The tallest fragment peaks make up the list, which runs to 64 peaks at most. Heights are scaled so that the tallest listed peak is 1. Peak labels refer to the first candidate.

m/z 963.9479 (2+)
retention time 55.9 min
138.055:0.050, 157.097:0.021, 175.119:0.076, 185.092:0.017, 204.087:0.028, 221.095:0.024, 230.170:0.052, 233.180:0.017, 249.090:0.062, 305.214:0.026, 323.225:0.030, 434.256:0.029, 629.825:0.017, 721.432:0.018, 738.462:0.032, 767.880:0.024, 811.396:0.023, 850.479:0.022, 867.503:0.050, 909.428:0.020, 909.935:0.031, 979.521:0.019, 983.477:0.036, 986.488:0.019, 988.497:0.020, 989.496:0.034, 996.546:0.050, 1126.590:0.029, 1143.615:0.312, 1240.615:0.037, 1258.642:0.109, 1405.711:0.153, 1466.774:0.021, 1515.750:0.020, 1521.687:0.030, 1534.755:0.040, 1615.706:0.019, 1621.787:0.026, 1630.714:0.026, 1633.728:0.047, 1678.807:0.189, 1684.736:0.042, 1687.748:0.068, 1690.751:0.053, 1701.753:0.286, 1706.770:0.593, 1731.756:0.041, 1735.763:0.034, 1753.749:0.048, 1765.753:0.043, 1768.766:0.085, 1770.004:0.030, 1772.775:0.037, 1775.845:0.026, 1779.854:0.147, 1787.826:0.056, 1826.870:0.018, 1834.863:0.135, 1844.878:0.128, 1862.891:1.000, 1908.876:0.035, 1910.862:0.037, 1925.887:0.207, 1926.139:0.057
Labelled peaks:
y1+: 175.12
b2-CH4SO+: 185.09
a2+: 221.10
b2+: 249.09
tag ion: 305.21
y7++: 629.83
y3-NH3+: 721.43
y3+: 738.46
y9++: 767.88
y10++: 811.40
y4-NH3+: 850.48
y4+: 867.50
y5-NH3+: 979.52
y5+: 996.55
y6-NH3+: 1126.59
y6+: 1143.62
y7+: 1258.64
y8+: 1405.71
y9+: 1534.76
y10+: 1621.79
y11+: 1678.81
b12-NH3+: 1735.76
y12+: 1779.85
Suggested sequence: M[+15.9949]TGSEFDFEEMK[+304.2071]R - confident
Error: -0.6 ppm; Matched intensity: 29%; Bond coverage: 11 of 12; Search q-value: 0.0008; From protein: Rab GDP dissociation inhibitor beta (Gdi2, P50399); Location: 424-436

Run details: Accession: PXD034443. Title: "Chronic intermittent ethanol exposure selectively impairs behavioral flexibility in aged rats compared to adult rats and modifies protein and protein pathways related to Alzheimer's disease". Species sampled: Rattus norvegicus. Conditions of this sample: material: hippocampus; time: young adult (8 weeks old at start); tmt mix: ethanol gavage and water gavage rats; fraction: 11. Protein digestion was performed with trypsin. Data were collected on Q Exactive HF.